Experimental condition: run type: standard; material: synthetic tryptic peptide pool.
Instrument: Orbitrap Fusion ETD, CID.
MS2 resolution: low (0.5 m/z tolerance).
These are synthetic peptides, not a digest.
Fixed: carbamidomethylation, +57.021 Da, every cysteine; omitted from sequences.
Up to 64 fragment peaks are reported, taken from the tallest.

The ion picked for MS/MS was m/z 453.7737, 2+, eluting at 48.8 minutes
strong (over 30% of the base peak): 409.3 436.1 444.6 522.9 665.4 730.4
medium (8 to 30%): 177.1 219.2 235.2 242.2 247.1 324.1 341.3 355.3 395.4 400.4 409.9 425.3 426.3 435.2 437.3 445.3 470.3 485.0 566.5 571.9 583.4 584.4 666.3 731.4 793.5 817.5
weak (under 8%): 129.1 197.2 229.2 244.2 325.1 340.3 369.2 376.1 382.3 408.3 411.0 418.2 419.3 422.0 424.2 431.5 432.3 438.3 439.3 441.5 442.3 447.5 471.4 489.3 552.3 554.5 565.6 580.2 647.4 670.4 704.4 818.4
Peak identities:
m/z 444.6: precursor-H2O²⁺
m/z 730.4: b6
m/z 665.4: y6
m/z 409.3: b7²⁺
m/z 177.1: y2
m/z 583.4: b5
m/z 242.2: b2
m/z 817.5: b7
m/z 324.1: y3
m/z 731.4: b6+i
m/z 355.3: b3
m/z 437.3: y4
m/z 470.3: b4
m/z 666.3: y6+i
m/z 793.5: y7
m/z 584.4: b5+i
m/z 442.3: a4
m/z 818.4: b7+i
m/z 438.3: y4+i
m/z 552.3: y5
m/z 419.3: y4-H2O
m/z 647.4: y6-H2O
Interpretation: IKLDLFSA
Probability: 99%
Other possibilities: none close
Mods: none; Chemical formula: C43H71N9O12; Calculated monoisotopic mass: 905.5222 Da; Mass error: +11.7 ppm; Bonds covered: 7 of 7; Measured neutral mass: 905.533 Da; Cleavage: one end was not made by the enzyme; Order not shown by the fragments: none